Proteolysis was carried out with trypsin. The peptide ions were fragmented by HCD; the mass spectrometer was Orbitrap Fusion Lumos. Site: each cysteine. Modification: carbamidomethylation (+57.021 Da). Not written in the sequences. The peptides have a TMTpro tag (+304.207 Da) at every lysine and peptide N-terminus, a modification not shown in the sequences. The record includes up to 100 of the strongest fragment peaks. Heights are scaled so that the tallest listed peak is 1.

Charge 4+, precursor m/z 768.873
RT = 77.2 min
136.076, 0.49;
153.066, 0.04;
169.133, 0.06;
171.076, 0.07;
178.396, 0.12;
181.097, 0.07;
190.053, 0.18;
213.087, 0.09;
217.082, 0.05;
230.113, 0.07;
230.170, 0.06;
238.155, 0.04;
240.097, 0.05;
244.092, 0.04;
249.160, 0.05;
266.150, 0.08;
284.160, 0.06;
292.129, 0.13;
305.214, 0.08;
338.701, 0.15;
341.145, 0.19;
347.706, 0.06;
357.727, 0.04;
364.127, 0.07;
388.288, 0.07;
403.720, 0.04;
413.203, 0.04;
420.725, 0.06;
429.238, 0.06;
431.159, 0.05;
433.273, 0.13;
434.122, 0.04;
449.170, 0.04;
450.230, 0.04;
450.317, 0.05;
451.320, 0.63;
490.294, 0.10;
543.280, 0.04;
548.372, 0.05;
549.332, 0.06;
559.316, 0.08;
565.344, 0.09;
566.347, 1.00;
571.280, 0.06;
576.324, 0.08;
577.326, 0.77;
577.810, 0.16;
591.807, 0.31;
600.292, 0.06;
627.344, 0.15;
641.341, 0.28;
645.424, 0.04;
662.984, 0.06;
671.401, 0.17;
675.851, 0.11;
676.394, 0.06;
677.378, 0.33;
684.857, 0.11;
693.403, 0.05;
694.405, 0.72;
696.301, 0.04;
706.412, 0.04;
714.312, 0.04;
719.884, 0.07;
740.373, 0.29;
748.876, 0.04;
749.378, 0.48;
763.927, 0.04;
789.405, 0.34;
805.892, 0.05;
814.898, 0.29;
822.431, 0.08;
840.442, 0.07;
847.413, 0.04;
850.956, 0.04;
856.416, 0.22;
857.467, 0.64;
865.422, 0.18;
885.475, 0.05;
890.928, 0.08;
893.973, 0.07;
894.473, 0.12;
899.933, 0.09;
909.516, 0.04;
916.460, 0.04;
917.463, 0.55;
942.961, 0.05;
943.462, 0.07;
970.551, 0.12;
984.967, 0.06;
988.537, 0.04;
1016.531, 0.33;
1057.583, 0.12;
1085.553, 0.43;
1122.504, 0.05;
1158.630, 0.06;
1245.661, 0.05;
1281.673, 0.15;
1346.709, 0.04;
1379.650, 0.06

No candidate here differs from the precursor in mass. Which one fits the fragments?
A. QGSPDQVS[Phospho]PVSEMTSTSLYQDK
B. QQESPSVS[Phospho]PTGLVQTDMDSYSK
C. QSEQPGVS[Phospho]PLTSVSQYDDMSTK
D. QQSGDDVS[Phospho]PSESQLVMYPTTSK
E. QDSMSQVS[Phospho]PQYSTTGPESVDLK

A, that is, QGSPDQVS[Phospho]PVSEMTSTSLYQDK.

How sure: near certain
Annotation: immonium Y (136.076); internal-PD (213.087); internal-SE (217.082); internal-DQ (244.092); internal-PVS-H2O (266.150); internal-PVS (284.160); internal-YQ (292.129); cleaved tag (305.214); y_3-H2O^2 (338.701); internal-PDQ (341.145); y_3^2 (347.706); internal-VS[Phospho]P (364.127); internal-PVSE (413.203); y_4-NH3^2 (420.725); y_4^2 (429.238); b_1 (433.273); internal-SEMT (449.170); y_1 (451.320); b_2 (490.294); a_3 (549.332); b_3-H2O (559.316); y_2 (566.347); b_3 (577.326); y_3-H2O (676.394); y_3-NH3 (677.378); y_3 (694.405); b_5 (789.405); y_4-NH3 (840.442); y_12^2 (847.413); y_4 (857.467); b_6 (917.463); y_5 (970.551); a_7 (988.537); b_7 (1016.531); y_6 (1057.583); b_8-H3PO4 (1085.553); y_7 (1158.630); y_8 (1245.661); b_10-H3PO4 (1281.673); y_9 (1346.709); b_10 (1379.650)